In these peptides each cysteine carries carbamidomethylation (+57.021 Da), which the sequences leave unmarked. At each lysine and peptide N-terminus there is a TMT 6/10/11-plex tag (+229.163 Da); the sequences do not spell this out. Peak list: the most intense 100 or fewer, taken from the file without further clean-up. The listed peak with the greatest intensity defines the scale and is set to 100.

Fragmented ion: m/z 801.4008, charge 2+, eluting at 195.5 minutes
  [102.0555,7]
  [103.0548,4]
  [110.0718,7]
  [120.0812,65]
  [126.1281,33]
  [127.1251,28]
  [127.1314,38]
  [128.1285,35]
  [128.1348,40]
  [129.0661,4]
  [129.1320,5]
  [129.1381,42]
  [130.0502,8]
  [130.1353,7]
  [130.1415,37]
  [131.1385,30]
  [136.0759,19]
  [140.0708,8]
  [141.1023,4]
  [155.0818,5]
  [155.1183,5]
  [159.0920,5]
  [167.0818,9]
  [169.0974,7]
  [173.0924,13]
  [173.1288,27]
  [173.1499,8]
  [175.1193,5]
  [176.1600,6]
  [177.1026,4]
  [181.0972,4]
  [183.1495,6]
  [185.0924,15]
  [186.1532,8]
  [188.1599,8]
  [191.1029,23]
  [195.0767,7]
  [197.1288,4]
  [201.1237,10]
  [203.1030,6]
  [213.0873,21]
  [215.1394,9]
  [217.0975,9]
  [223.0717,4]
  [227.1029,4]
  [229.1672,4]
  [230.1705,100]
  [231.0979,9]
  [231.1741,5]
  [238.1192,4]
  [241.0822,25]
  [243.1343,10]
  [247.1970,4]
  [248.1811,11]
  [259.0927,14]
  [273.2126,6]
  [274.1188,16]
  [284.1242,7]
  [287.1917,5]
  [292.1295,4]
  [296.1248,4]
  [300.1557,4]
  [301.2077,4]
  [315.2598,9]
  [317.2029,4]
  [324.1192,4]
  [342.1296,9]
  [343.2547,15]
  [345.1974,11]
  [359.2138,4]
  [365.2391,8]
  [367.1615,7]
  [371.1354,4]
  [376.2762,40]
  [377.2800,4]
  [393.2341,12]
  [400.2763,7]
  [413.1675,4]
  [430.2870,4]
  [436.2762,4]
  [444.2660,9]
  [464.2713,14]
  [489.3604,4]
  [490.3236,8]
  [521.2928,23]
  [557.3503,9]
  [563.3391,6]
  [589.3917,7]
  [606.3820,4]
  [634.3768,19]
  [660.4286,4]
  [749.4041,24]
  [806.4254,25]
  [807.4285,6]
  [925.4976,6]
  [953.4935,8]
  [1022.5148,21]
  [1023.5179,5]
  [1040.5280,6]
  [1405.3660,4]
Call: YAGLDGFSIEETA - secure
Mods: only the fixed ones
Error: +2.9 ppm
Intensity explained: 59%
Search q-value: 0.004
Observed mass: 1600.787 Da
Cleavage: one end was not made by the enzyme
Ions assigned: 102.0555: E immonium; 120.0812: F immonium; 126.1281: reporter; 127.1251: reporter; 127.1314: reporter; 128.1285: reporter; 128.1348: reporter; 129.1320: reporter; 129.1381: reporter; 130.1353: reporter; 130.1415: reporter; 131.1385: reporter; 136.0759: Y immonium; 173.0924: y2-H2O; 191.1029: y2; 230.1705: cleaved tag; 231.1741: cleaved tag M+1; 274.1188: GFS-H2O internal; 292.1295: GFS internal; 365.2391: a1; 393.2341: b1; 436.2762: a2; 464.2713: b2; 521.2928: b3; 606.3820: a4; 634.3768: b4; 749.4041: b5; 806.4254: b6; 807.4285: b6 M+1; 925.4976: a7; 953.4935: b7; 1022.5148: b8-H2O; 1023.5179: b8-H2O M+1; 1040.5280: b8

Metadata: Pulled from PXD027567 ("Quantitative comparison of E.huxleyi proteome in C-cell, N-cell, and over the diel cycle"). The specimen is from Emiliania huxleyi. Cells sonicated in SDS buffer, FASP/on-filter tryptic digest, TMT labelling, C18 desalting; nanoLC (EASY-nLC 1000, C18, 4 h gradient) on Q Exactive HF. Proteins were cut into peptides with trypsin. Measured on Q Exactive HF (HCD).